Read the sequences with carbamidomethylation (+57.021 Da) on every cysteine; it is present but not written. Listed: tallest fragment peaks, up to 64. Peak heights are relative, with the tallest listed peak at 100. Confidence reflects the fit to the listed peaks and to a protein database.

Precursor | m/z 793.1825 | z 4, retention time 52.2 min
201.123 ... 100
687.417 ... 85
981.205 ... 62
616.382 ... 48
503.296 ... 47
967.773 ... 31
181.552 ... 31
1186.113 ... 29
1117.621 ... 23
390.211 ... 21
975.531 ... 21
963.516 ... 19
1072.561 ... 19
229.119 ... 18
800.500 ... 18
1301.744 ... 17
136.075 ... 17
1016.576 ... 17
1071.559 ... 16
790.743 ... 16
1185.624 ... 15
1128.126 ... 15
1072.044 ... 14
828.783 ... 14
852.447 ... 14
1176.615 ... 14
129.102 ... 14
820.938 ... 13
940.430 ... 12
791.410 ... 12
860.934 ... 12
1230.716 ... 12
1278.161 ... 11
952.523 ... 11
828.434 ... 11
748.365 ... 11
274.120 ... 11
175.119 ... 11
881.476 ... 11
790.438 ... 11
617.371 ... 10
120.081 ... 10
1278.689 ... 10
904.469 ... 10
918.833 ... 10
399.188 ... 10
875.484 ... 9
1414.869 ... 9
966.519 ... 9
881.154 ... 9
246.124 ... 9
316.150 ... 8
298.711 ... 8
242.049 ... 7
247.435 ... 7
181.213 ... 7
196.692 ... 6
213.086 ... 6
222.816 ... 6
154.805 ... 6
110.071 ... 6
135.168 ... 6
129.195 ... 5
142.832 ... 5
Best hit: DISTLNSGKKSLETEHKALTSEIALLQSR, high, 90%
Monoisotopic mass: 3168.6990 Da
Mass error: +0.6 ppm
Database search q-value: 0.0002
Species: Homo sapiens
Residues whose order the peaks leave open: D1-I2, T4-L12, E13-K17, S21-E22, Q27-S28
Peak labels: 110.071 = Imm-H; 175.119 = y1; 201.123 = a2; 229.119 = b2; 316.150 = b3; 390.211 = y3; 399.188 = b4-H2O; 503.296 = y4; 616.382 = y5; 687.417 = y6; 790.743 = b22^3; 800.500 = y7; 828.434 = b23^3; 963.516 = y17^2; 981.205 = y27^3; 1016.576 = y9; 1117.621 = y10; 1176.615 = b22-H2O^2; 1185.624 = b22^2; 1230.716 = y11; 1301.744 = y12

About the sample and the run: Organism(s): Homo sapiens. The study asks whether N-terminal cysteine proteins are acetylated by NatA or oxidised by the oxygen-sensing enzyme ADO. Here, FLAG-tagged JunB was immunoprecipitated from ADO knockout HAP1 cells treated with control siRNA or siRNA against NAA10 or NAA20, with two biological replicates each. The JunB N-terminal acetylation status was then determined by LC-MS/MS. Recorded for this sample: strain: HAP1; material: cells; genotype: ADO knockout, transfected with JUNB-FLAG plasmid; health: chronic myelogenous leukemia derived cell line; treatment: non-targeting control siRNA; dose: 25 nM siRNA; medium: IMDM; extract: JUNB-FLAG immunoprecipitation (Flag-Trap), Arg-C digest. Precursors were fragmented using HCD; instrument: Orbitrap Eclipse.